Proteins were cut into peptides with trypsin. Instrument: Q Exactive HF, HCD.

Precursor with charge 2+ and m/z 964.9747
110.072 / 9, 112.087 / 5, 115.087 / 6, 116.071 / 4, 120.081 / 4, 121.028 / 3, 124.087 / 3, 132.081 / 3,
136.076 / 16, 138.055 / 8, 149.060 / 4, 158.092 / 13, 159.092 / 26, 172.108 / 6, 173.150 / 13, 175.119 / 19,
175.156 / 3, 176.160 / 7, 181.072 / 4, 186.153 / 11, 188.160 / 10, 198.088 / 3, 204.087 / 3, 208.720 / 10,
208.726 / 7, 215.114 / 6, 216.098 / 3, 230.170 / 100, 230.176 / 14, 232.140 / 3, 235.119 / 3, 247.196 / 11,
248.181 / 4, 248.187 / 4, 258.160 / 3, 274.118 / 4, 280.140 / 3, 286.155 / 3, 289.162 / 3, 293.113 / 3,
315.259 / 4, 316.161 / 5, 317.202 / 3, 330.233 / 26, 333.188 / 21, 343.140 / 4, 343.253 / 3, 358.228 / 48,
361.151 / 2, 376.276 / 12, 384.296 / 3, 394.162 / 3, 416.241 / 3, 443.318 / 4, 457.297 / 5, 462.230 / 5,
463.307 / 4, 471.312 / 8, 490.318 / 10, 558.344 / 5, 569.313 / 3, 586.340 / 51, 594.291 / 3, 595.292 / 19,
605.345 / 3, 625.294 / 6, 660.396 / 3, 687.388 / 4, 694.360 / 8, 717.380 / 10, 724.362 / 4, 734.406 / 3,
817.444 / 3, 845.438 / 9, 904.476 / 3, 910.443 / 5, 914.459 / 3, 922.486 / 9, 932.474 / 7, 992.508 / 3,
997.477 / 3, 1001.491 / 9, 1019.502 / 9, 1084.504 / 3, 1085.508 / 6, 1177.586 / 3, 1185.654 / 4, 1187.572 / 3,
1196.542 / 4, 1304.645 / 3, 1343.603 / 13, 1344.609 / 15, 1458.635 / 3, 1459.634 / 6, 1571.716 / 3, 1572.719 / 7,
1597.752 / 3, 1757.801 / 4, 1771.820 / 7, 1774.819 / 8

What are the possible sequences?
(tmt)-QLDMQSSWVYETGR
P(correct): 0.99
Competing matches: none in contention

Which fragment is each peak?
imm. R-NH3 (112.087) | imm. Y (136.076) | y1-NH3 (158.092) | imm. W (159.092) | y1 (175.119) | int. QS-H2O (198.088) | y2-NH3 (215.114) | int. QS (216.098) | tag ion (230.170) | y2 (232.140) | int. WV-CO (258.160) | int. SW (274.118) | int. WV (286.155) | int. YE (293.113) | y3-NH3 (316.161) | a1 (330.233) | y3 (333.188) | int. SSW-H2O (343.140) | b1 (358.228) | int. SSW (361.151) | int. YET (394.162) | a2 (443.318) | y4 (462.230) | b2 (471.312) | a3 (558.344) | b3-NH3 (569.313) | b3 (586.340) | y5 (625.294) | b4 (717.380) | y6 (724.362) | a5 (817.444) | b5 (845.438) | a6 (904.476) | y7 (910.443) | b6-H2O (914.459) | b6 (932.474) | y8 (997.477) | b7-H2O (1001.491) | b7 (1019.502) | y9 (1084.504) | b8-H2O (1187.572) | b9 (1304.645) | y11 (1343.603) | y11 isotope (1344.609) | y12 (1458.635) | y13 (1571.716)

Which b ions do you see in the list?
b1, b2, b3, b4, b5, b6, b7 and b9.

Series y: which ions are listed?
y1, y2, y3, y4, y5, y6, y7, y8, y9, y11, y12 and y13.

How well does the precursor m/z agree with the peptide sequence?
theoretical_mz=964.9723; error=+2.5 ppm.